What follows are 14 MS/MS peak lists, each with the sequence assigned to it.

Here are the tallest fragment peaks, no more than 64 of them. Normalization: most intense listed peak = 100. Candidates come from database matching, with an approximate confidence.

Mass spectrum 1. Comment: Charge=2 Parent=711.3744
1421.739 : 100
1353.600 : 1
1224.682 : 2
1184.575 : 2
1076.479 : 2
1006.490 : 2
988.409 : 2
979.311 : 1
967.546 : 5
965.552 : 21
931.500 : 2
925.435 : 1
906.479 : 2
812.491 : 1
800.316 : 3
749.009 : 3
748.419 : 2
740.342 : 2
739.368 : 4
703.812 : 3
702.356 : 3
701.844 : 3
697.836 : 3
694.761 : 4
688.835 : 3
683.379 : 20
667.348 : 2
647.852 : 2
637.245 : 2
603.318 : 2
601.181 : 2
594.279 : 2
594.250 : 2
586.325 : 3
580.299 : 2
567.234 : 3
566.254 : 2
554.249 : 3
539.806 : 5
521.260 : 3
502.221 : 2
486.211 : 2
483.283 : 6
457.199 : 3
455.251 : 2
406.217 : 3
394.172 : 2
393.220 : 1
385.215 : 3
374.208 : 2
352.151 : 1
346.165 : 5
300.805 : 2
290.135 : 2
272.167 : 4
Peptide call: AQEQPGKPSVQPR
How sure: 0.90
Matched intensity: 63%; Cleavages seen: 5 of 12
Explained peaks: precursor (1421.739) | y9 (965.552) | y6 (683.379) | y9++ (483.283) | b7 (739.368) | y2 (272.167) | b5 (554.249) | precursor-H2O++ (702.356) | y5 (586.325) | b4 (457.199) | y12-NH3++ (667.348) | y11-NH3++ (603.318) | b6-NH3 (594.250)

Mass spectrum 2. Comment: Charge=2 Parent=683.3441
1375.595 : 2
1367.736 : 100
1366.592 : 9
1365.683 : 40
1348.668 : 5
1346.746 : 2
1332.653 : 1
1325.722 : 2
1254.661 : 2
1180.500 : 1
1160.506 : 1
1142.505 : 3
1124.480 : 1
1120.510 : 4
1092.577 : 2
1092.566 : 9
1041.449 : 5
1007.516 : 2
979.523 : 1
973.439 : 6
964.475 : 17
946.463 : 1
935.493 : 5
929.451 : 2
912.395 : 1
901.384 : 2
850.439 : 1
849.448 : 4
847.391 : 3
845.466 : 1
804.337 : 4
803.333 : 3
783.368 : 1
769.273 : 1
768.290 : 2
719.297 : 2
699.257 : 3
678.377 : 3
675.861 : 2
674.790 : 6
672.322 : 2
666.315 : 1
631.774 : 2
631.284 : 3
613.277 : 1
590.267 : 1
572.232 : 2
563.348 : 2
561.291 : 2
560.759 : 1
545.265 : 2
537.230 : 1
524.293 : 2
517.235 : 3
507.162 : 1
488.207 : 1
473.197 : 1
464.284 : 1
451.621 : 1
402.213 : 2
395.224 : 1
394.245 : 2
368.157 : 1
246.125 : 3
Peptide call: C(cam)LKDGGGDVAFVK
How sure: 0.99
Matched intensity: 34%; Cleavages seen: 9 of 12
Explained peaks: precursor (1365.683) | y10 (964.475) | y11 (1092.566) | b10 (973.439) | y9 (849.448) | b11 (1120.510) | b8 (803.333) | a2 (246.125) | b6 (631.284) | y6 (678.377) | b4 (517.235) | b3 (402.213) | y5 (563.348) | b11++ (560.759) | y4 (464.284) | b6-H2O (613.277) | y10-H2O (946.463)

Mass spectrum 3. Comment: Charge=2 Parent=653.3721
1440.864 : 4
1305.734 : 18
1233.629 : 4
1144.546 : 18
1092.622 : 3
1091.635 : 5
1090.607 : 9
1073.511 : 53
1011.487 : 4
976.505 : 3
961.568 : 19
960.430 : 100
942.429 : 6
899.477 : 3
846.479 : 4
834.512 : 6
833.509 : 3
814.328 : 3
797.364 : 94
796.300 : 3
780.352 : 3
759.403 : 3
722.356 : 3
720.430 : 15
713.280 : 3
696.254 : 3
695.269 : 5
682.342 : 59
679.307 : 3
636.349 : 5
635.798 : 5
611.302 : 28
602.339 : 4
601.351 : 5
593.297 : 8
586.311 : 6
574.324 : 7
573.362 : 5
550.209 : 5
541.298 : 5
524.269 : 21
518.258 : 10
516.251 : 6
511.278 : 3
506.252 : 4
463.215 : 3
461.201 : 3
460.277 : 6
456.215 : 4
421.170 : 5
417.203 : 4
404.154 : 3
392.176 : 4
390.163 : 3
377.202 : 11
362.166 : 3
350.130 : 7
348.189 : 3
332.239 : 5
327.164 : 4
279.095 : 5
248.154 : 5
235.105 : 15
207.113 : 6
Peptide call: SKEQLFLEALK
How sure: 0.90
Matched intensity: 14%; Cleavages seen: 6 of 10; From protein: IgG receptor FcRn large subunit p51 (Fcgrt, Q61559); Residues: 91-101
Explained peaks: y8 (961.568) | precursor (1305.734) | y6 (720.430) | y9 (1090.607) | y4 (460.277) | b5 (586.311) | y10-NH3++ (601.351) | y5 (573.362) | b4-NH3 (456.215) | b3-H2O (327.164) | b7 (846.479) | y7 (833.509)

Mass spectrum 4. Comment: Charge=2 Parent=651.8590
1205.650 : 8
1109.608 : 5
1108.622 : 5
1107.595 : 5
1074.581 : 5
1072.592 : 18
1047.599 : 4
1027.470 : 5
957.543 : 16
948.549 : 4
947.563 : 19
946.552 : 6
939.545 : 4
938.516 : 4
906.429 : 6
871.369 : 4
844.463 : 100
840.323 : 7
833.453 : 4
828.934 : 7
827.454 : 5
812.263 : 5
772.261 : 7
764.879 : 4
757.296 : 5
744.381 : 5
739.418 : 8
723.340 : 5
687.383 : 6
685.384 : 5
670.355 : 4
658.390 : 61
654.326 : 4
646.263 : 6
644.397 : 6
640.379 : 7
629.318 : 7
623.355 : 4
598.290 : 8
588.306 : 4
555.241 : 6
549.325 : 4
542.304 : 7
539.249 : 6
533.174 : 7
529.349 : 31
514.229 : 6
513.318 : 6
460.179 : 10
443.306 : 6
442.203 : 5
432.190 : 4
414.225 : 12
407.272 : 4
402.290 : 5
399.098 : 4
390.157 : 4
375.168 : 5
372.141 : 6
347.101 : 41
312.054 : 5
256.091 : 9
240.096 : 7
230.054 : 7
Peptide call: PVC(cam)PLSLEFLK
How sure: 0.90
Matched intensity: 4%; Cleavages seen: 4 of 10; From protein: Stabilizer of axonemal microtubules 5 (Saxo5, G3XA23); Residues: 2-12
Explained peaks: y10 (1205.650) | y8 (946.552) | b6 (654.326) | y3 (407.272)

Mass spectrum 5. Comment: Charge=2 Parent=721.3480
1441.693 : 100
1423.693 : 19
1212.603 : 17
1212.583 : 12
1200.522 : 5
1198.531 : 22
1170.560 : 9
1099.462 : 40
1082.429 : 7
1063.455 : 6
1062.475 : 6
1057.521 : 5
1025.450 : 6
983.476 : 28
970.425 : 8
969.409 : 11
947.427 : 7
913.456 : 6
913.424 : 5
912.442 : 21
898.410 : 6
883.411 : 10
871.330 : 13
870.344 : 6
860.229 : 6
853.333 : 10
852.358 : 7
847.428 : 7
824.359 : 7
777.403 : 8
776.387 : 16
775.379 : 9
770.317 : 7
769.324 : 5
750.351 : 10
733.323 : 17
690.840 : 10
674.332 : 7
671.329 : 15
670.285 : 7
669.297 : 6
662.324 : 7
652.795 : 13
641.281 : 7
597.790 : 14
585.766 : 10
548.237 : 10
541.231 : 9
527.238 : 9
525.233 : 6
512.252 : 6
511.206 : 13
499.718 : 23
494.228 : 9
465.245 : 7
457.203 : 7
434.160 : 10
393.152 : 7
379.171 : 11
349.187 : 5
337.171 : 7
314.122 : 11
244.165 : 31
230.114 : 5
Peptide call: TQTQAHTESDVPK
How sure: 0.99
Matched intensity: 41%; Cleavages seen: 7 of 12; From protein: IQ domain-containing protein N (Iqcn, A0A1D5RMD1); Residues: 266-278
Explained peaks: precursor (1441.693) | b10 (1099.462) | y2 (244.165) | y9 (983.476) | b11 (1198.531) | y8 (912.442) | y11-H2O++ (597.790) | y11 (1212.583) | b7-H2O (750.351) | b10-H2O++ (541.231) | y7 (775.379) | y6 (674.332) | b10-NH3 (1082.429) | b2 (230.114)

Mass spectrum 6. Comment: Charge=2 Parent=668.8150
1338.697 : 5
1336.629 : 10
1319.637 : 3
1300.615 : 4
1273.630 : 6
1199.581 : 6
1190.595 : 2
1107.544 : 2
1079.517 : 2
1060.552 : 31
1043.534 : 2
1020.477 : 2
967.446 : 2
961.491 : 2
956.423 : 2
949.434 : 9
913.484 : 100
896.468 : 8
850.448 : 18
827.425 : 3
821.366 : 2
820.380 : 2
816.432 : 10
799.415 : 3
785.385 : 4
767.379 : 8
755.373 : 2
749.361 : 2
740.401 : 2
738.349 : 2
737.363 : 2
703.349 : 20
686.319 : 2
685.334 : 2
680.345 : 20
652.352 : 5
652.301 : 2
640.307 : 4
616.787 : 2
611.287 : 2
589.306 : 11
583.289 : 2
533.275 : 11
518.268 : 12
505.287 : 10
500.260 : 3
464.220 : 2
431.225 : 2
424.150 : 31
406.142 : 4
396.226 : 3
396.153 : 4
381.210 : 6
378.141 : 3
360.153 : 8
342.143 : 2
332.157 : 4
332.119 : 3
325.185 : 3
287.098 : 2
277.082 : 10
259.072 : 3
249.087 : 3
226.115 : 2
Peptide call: M(ox)EFPLNAHFSK
How sure: 0.99
Matched intensity: 66%; Cleavages seen: 7 of 10; From protein: Collagen alpha-3(VI) chain (Col6a3, E9PWQ3); Residues: 1279-1289
Explained peaks: y8 (913.484) | b3 (424.150) | y9 (1060.552) | int. PLNAHF (680.345) | y6 (703.349) | y4 (518.268) | y5 (589.306) | y7 (816.432) | b2 (277.082) | precursor (1336.629) | b3-CH4SO (360.153) | y3 (381.210) | a3 (396.153) | b3-H2O (406.142) | y4-H2O (500.260) | b2-H2O (259.072) | a2 (249.087) | int. PLN (325.185) | y6-NH3 (686.319) | b8 (956.423) | y6-H2O (685.334) | y9-NH3 (1043.534) | b7-CH4SO (755.373)

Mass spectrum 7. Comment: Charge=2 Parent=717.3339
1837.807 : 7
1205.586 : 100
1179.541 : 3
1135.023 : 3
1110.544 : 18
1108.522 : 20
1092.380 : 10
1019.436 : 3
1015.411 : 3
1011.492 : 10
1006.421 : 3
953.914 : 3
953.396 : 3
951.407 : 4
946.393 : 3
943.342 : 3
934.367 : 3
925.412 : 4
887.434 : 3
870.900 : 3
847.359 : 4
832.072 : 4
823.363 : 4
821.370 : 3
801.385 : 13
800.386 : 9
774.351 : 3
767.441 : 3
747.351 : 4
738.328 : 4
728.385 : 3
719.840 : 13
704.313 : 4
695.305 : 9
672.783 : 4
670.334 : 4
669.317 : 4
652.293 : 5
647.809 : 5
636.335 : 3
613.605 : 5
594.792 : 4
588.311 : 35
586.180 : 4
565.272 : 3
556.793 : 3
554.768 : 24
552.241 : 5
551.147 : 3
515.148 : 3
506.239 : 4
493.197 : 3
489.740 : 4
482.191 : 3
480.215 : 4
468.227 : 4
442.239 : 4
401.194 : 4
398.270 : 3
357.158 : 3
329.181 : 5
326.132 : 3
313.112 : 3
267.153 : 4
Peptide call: (ac)-GEPPPNPDPSQTR
How sure: 0.90
Matched intensity: 47%; Cleavages seen: 5 of 12; From protein: Radial spoke head protein 6 homolog A (Rsph6a, Q8CDR2); Residues: 2-14
Explained peaks: y11 (1205.586) | y5 (588.311) | y10++ (554.768) | y10 (1108.522) | y9 (1011.492) | y7 (800.386) | y9++ (506.239) | y11-NH3++ (594.792) | b9-H2O (925.412) | b3 (326.132)

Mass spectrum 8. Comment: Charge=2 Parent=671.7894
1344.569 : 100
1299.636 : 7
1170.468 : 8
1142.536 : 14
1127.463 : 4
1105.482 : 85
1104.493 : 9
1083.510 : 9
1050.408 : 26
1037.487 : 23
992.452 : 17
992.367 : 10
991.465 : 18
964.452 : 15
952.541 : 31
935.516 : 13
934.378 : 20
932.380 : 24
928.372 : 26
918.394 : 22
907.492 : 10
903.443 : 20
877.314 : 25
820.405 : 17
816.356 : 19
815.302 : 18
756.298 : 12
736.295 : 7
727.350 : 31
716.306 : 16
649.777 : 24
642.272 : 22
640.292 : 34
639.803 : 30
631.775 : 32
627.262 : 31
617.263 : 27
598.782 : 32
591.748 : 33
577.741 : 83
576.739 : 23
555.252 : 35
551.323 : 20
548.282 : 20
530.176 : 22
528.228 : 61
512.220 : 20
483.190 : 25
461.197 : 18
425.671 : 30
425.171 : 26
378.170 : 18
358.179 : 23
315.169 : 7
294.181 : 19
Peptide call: TADHQYM(ox)EGFK
How sure: 0.90
Matched intensity: 18%; Cleavages seen: 6 of 10; From protein: Hsp90 co-chaperone Cdc37 (Cdc37, Q61081); Residues: 244-254
Explained peaks: y8++ (528.228) | y5 (627.262) | b8-CH4SO (928.372) | b4 (425.171) | y9-H2O++ (576.739) | y7 (918.394) | y2 (294.181) | b6 (716.306) | b8 (992.367) | y9 (1170.468)

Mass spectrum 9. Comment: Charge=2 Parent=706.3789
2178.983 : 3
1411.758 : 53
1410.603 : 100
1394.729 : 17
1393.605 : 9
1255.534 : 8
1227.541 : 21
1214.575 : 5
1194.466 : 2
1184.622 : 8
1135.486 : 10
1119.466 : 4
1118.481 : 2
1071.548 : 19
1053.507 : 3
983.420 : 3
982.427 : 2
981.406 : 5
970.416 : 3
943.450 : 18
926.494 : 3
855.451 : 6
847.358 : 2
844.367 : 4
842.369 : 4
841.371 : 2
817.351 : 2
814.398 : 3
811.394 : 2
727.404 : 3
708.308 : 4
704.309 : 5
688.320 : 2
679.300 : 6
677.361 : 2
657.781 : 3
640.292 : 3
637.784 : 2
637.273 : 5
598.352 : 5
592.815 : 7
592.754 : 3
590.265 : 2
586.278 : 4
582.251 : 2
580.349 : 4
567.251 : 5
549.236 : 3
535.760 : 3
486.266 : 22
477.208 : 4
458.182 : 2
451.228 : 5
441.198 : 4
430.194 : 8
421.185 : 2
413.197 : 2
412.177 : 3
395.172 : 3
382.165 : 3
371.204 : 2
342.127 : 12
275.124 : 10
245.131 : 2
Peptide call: NLLSVEASRHGTK
How sure: 0.90
Matched intensity: 20%; Cleavages seen: 4 of 12; From protein: Zinc finger protein 941 (Zfp941, Q3URY5); Residues: 39-51
Explained peaks: precursor (1411.758) | y10 (1071.548) | y11 (1184.622) | y11++ (592.815) | y5 (598.352) | b7 (727.404)

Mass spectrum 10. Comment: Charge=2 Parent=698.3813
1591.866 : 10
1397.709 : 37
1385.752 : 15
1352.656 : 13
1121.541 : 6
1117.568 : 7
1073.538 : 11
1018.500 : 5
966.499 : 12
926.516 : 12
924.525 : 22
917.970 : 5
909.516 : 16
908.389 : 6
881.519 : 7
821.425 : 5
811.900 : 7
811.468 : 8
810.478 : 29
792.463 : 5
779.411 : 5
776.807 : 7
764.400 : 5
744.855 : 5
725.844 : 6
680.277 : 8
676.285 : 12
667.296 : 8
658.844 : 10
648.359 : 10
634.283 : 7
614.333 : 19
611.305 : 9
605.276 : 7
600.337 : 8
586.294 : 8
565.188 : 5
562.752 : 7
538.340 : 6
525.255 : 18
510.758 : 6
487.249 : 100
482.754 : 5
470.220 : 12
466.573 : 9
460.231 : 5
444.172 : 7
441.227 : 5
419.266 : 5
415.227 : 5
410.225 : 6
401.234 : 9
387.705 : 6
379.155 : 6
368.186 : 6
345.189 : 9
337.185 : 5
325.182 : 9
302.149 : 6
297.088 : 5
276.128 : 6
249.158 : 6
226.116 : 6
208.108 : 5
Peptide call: GPAFVNPLIPENK
How sure: 0.90
Matched intensity: 34%; Cleavages seen: 5 of 12; From protein: Acyl-coenzyme A thioesterase 9, mitochondrial (Acot9, Q9R0X4); Residues: 212-224
Explained peaks: y4 (487.249) | y7 (810.478) | y8 (924.525) | b9 (909.516) | y4-NH3 (470.220) | y5 (600.337) | b6 (586.294) | a9 (881.519) | b3 (226.116) | y7-H2O (792.463) | b8-NH3 (779.411) | b3-H2O (208.108)

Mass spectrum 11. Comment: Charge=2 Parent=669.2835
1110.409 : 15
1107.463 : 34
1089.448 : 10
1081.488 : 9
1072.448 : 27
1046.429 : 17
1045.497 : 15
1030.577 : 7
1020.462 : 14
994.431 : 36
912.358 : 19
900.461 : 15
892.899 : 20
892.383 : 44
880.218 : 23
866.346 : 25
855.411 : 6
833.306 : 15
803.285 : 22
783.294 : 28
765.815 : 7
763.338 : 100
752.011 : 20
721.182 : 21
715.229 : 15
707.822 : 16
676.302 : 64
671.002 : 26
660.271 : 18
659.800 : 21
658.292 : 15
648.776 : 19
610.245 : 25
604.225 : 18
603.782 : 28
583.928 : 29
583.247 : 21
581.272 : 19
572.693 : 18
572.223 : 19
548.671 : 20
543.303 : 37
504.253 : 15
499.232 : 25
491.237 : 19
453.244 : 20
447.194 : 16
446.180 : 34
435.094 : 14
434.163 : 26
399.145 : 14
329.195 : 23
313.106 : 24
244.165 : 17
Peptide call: TENTESGEEWR
How sure: 0.90
Matched intensity: 28%; Cleavages seen: 4 of 10; From protein: Signal-transducing adaptor protein 1 (Stap1, Q9JM90); Residues: 103-113
Explained peaks: y6 (763.338) | y5 (676.302) | y7 (892.383) | y9 (1107.463) | b4 (446.180) | y10-NH3++ (610.245) | precursor-H2O++ (660.271) | y5-H2O (658.292) | y9-H2O (1089.448)

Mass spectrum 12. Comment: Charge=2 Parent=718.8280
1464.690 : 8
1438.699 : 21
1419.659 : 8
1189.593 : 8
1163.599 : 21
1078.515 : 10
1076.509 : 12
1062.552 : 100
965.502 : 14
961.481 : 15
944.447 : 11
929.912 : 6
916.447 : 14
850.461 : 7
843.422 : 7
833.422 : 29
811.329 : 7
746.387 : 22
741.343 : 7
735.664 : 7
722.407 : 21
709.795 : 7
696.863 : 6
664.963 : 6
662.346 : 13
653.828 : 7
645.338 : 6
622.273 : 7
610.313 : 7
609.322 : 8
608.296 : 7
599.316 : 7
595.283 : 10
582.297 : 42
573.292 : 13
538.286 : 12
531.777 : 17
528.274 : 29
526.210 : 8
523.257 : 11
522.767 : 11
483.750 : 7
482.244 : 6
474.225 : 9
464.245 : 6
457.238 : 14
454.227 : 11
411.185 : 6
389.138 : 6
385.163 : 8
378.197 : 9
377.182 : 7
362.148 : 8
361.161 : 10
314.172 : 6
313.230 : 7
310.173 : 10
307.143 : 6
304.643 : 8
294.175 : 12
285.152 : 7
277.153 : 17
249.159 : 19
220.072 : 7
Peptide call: C(cam)SLDQSFAAYFK
How sure: 0.99
Matched intensity: 30%; Cleavages seen: 9 of 11; From protein: N-myc-interactor (Nmi, O35309); Residues: 296-307
Explained peaks: y5-NH3 (582.297) | y4 (528.274) | y7 (833.422) | y6 (746.387) | y2-NH3 (277.153) | y8 (961.481) | y3 (457.238) | y9 (1076.509) | y2 (294.175) | y8-NH3 (944.447) | b3 (361.161) | y10 (1189.593) | a2 (220.072) | y5 (599.316) | int. SFAA (377.182)

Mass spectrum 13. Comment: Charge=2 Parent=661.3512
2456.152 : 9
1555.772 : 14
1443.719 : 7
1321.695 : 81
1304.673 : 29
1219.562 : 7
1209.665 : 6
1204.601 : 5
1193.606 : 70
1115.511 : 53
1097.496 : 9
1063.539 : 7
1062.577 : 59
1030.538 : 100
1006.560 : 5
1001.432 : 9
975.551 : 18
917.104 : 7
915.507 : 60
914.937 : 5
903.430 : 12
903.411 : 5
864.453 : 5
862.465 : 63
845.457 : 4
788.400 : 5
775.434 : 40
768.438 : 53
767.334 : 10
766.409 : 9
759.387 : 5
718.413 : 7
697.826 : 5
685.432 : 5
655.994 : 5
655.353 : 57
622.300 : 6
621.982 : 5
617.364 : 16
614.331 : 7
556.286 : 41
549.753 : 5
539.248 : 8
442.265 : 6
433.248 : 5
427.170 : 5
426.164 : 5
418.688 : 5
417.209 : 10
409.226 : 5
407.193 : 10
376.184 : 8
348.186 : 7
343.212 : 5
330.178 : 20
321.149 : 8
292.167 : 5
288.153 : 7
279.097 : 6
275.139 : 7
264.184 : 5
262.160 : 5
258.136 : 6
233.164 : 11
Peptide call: KYDFLVFAYR
How sure: 0.99
Matched intensity: 48%; Cleavages seen: 7 of 9; From protein: Zona pellucida-binding protein 2 (Zpbp2, Q6X786); Residues: 128-137
Explained peaks: y8 (1030.538) | precursor (1321.695) | y9 (1193.606) | y7 (915.507) | y5 (655.353) | y6 (768.438) | y4 (556.286) | b3 (407.193) | b6 (766.409) | int. DFL (376.184) | int. YDFL (539.248) | b2-NH3 (275.139) | int. YDF (426.164) | b2 (292.167) | y3 (409.226)

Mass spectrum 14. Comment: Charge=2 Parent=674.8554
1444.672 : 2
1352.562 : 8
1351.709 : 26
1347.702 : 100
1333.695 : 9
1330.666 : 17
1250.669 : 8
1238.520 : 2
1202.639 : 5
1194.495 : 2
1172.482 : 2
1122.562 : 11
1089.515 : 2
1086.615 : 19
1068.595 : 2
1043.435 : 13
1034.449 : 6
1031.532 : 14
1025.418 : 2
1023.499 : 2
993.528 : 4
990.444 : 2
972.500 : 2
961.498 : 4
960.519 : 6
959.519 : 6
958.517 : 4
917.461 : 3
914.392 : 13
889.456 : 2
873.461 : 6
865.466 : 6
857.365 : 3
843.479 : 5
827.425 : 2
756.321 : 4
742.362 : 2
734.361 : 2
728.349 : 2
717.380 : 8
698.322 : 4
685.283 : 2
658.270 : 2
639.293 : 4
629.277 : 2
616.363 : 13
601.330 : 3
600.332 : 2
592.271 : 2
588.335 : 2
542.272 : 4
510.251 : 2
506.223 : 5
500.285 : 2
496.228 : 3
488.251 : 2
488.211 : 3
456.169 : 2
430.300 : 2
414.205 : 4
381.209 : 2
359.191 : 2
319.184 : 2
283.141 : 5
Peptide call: FDKDNIGEAVIK
How sure: 0.90
Matched intensity: 14%; Cleavages seen: 8 of 11; From protein: Dynein axonemal heavy chain 1 (Dnah1, E9Q8T7); Residues: 2984-2995
Explained peaks: y10 (1086.615) | y6 (616.363) | b4 (506.223) | y8 (843.479) | y9 (958.517) | y11++ (601.330) | b4-H2O (488.211) | y10-H2O (1068.595) | b9 (990.444) | b10 (1089.515) | y4 (430.300)

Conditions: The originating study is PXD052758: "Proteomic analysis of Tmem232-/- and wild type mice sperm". Source organism: Mus musculus. The digest was prepared with trypsin. For these measurements the instrument was timsTOF Pro. Processing: isotope clusters collapsed and converted to charge 1; other peaks left as measured.